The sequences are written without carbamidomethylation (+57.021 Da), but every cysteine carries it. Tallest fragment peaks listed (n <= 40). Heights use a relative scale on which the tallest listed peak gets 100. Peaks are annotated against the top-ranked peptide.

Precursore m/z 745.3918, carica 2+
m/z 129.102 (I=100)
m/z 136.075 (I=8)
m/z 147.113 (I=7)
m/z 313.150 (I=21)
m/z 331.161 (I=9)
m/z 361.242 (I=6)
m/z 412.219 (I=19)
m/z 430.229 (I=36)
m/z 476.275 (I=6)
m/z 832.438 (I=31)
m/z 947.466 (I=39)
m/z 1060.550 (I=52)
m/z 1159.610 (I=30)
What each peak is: 147.113 [y1], 361.242 [y3], 476.275 [y4], 832.438 [y8], 947.466 [y9], 1060.550 [y10], 1159.610 [y11], 331.161 [b3], 430.229 [b4], 129.102 [y1-H2O], 313.150 [b3-H2O], 412.219 [b4-H2O]
Potential peptides:
- DSKVIDGAVEDLTK (prob. 99%)
PTMs: none
Formula: C63H108N16O25
Theoretical neutral mass: 1488.7672 Da
Bond coverage: 7 of 13

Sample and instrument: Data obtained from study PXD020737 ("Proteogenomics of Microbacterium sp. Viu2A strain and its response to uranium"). Sample organism: Microbacterium sp. Experimental condition: strain: Viu2A. Digestion was done with trypsin. The experiment used Q Exactive HF as its mass spectrometer.